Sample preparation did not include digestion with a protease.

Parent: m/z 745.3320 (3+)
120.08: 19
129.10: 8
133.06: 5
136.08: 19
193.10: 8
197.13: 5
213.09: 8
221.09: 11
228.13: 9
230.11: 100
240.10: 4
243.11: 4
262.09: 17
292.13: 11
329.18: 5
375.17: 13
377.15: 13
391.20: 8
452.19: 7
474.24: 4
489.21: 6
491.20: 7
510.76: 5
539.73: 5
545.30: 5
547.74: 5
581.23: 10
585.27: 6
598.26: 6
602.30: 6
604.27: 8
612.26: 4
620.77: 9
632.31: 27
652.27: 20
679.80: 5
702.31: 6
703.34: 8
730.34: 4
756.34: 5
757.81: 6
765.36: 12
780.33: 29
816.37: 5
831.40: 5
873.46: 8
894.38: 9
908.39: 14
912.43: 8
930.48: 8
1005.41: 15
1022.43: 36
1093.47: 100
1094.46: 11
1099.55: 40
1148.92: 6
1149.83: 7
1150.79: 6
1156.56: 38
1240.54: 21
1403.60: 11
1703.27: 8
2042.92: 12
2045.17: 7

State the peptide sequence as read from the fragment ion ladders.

With a charge of 3+, the precursor at m/z 745.3320 amounts to 2232.974 Da as a neutral molecule.

y series, read from the C-terminus, beginning at water plus a proton (19.018):
y1 133.06: +114.04 = N
y2 230.11: +97.05 = P
y3 377.15: +147.04 = M(+15.99)
y4 491.20: +114.05 = N
y5 604.27: +113.07 = L/I
y6 703.34: +99.07 = V
y7 831.40: +128.06 = Q
Difference between MH+ and the last y ion: 1402.58 = a gap, not read here

The b series goes from the N-terminus, and its starting value is a proton (1.007):
b? 452.19: +451.18 = a gap, not read here
b? 581.23: +129.04 = E
b? 652.27: +71.04 = A
b? 780.33: +128.06 = Q
b? 908.39: +128.06 = Q
b? 1022.43: +114.04 = N
b? 1093.47: +71.04 = A
b? 1240.54: +147.07 = F
b? 1403.60: +163.06 = Y

Combined: (451.18 Da)EAQQNAFYQVLNM(+15.99)PN. These steps give only the mass of each gap. L = Leu or Ile.

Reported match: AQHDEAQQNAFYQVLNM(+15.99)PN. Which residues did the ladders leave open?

The gap of 451.18 is AQHD, calculated 451.182.
Its calculated mass is 2232.986 Da, and the precursor gives 2232.974.

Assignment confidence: 99%
Fragment ions:
  120.08 F immonium
  133.06 y1
  136.08 Y immonium
  213.09 y2-NH3
  228.13 QV internal
  230.11 y2
  243.11 QN internal
  262.09 NM(+15.99) internal
  292.13 YQ internal
  375.17 LNM(+15.99) internal
  377.15 y3
  391.20 YQV internal
  452.19 b4
  474.24 VLNM(+15.99) internal
  491.20 y4
  581.23 b5
  604.27 y5
  612.26 b11-NH3++
  620.77 b11++
  652.27 b6
  702.31 b12++
  703.34 y6
  757.81 b13-NH3++
  780.33 b7
  831.40 y7
  908.39 b8
  1005.41 b9-NH3
  1022.43 b9
  1093.47 b10
  1240.54 b11
  1403.60 b12